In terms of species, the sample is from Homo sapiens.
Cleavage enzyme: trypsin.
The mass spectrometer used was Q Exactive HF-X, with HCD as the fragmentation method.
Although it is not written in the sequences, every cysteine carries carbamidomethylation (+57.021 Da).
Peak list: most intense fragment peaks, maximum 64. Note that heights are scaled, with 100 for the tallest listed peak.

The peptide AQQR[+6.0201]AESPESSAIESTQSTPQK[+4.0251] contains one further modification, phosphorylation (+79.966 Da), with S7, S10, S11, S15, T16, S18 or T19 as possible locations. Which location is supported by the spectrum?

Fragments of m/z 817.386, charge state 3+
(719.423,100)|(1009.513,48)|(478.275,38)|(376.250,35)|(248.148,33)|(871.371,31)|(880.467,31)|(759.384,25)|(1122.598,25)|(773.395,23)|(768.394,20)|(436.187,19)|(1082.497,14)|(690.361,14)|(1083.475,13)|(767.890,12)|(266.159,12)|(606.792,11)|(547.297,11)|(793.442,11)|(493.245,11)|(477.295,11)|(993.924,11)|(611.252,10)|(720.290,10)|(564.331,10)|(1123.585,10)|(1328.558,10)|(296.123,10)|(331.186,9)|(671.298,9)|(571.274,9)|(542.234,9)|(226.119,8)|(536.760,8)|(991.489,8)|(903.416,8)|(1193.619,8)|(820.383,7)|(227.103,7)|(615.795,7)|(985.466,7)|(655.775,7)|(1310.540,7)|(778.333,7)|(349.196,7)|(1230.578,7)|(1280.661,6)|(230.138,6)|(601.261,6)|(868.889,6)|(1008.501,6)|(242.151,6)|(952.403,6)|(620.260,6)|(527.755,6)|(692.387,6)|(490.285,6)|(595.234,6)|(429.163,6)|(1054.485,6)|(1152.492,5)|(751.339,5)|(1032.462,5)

The peptide is AQQR[+6.0201]AES[+79.9663]PESSAIESTQSTPQK[+4.0251], with the modification on S7. Looking at b9++ at 542.234 and b9 at 1083.475, the match is with S7, not with S10. b9++ at 542.234, b9 at 1083.475 and y12 at 1280.661 can be explained by S7 but not by S11. On the basis of y8 at 880.467, y9 at 1009.513 and y10 at 1122.598, the site that fits is S7, not S15.

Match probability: 0.99
Peaks accounted for: {"y3": 376.250, "y4": 477.295, "y5": 564.331, "y6": 692.387, "y7": 793.442, "y8": 880.467, "y9": 1009.513, "y10": 1122.598, "y11": 1193.619, "y12": 1280.661, "b4": 490.285, "b6": 690.361, "b9": 1083.475, "b9++": 542.234, "b12": 1328.558, "y5-NH3": 547.297, "y9-H2O": 991.489, "b7-H3PO4": 759.384, "b9-H3PO4": 985.466, "b9-H3PO4++": 493.245, "b10-H2O": 1152.492, "b10-H3PO4++": 536.760, "b11-H2O++": 620.260, "b12-H3PO4": 1230.578, "b12-H2O": 1310.540, "b12-H3PO4++": 615.795, "b12-H2O++": 655.775, "b16-NH3++": 871.371, "int. PQ": 226.119, "int. PE": 227.103}